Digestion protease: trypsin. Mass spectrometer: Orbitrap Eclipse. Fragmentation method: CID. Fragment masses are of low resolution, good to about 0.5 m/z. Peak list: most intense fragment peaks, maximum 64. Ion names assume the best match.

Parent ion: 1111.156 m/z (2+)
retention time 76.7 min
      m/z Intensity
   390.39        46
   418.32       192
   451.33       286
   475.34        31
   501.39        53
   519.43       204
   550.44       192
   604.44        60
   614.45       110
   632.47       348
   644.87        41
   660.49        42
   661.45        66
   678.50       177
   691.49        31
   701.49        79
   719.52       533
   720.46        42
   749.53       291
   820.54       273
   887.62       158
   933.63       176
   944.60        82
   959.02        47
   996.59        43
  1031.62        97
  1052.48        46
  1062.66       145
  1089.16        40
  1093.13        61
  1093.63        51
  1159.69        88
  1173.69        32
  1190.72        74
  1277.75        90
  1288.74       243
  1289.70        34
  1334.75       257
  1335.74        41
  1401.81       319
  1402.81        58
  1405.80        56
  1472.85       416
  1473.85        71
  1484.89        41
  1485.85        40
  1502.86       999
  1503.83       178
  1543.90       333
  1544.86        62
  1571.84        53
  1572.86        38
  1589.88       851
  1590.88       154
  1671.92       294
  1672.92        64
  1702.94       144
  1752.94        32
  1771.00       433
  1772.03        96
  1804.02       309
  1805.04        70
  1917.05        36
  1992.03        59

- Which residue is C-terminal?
  Lysine [K].

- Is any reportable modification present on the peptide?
  The answer is yes: a TMTpro tag on the N-terminus and a TMTpro tag on K16.

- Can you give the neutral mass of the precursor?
  That works out to 2220.297 Da: (m/z − 1.00728) × 2.

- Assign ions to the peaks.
  451.33  y1 +K[TMTpro]
550.44  y2 +V
678.50  y3 +Q
749.53  y4 +A
820.54  y5 +A
933.63  y6 +L
1062.66  y7 +E
1190.72  y8 +Q
1277.75  y9 +S
1334.75  y10 +G
1405.80  y11 +A
1502.86  y12 +P
1589.88  y13 +S
1702.94  y14 +I
1804.02  y15 +T
418.32  b1 +[TMTpro]-L
519.43  b2 +T
632.47  b3 +I
719.52  b4 +S
887.62  b6 +PA
944.60  b7 +G
1031.62  b8 +S
1159.69  b9 +Q
1288.74  b10 +E
1401.81  b11 +L
1472.85  b12 +A
1543.90  b13 +A
1671.92  b14 +Q
1771.00  b15 +V
660.49  y3-H2O
661.45  y3-NH3
1173.69  y8-NH3
1484.89  y12-H2O
1571.84  y13-H2O
501.39  b2-H2O
614.45  b3-H2O
701.49  b4-H2O
1752.94  b15-H2O
390.39  a1
604.44  a3
691.49  a4
720.46  b4 13C
1289.70  b10 13C
1335.74  y10 13C
1402.81  b11 13C
1473.85  b12 13C
1503.83  y12 13C
1544.86  b13 13C
1590.88  y13 13C
1672.92  b14 13C
1772.03  b15 13C
1805.04  y15 13C

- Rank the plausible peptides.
    [TMTpro]-LTISPAGSQELAAQVK[TMTpro] - 99%

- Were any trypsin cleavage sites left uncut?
  No missed sites.

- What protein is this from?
  Molybdenum ABC transporter, periplasmic molybdenum-binding protein ModA (KY5_2512c, A0A291Q6W7), residues 76 to 91.